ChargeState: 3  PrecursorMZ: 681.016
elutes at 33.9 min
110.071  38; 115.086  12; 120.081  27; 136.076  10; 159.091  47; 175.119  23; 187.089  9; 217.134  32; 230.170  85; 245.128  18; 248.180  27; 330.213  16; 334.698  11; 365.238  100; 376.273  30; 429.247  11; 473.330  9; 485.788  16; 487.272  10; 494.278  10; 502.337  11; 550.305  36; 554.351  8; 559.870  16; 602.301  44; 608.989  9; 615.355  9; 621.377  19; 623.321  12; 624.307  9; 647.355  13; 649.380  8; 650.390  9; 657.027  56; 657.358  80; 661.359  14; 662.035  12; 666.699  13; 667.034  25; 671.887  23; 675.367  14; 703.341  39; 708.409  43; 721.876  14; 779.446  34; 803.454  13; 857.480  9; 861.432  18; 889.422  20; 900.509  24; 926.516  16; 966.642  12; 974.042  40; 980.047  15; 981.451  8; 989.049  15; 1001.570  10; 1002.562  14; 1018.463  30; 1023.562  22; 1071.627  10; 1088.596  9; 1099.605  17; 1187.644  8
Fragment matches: 120.081 [imm(F)]; 159.091 [imm(W)]; 230.170 [tag ion]; 487.272 [b3+]; 602.301 [b4+]; 621.377 [y4+]; 703.341 [b5+]; 708.409 [y5+]; 779.446 [y6+]; 861.432 [a6+]; 889.422 [b6+]; 926.516 [y7+]; 1018.463 [b7+]; 1023.562 [y8+]
Best hit: [TMT6plex]-AADDTWEPFASGK[TMT6plex]TS (confident, 99%)
Formula: C85[13C]8H139N19[15N]2O30
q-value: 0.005
From protein: Transthyretin (TTR, P02766)
Residues: 56-70
Species: Homo sapiens
Neutral mass: 2040.026 Da
Specificity: one end was not made by the enzyme

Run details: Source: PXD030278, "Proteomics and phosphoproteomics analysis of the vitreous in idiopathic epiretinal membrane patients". Derived from Homo sapiens. Sample conditions: material: vitreous humor. For digestion, trypsin was used. Data were collected with HCD fragmentation on Orbitrap Exploris 480.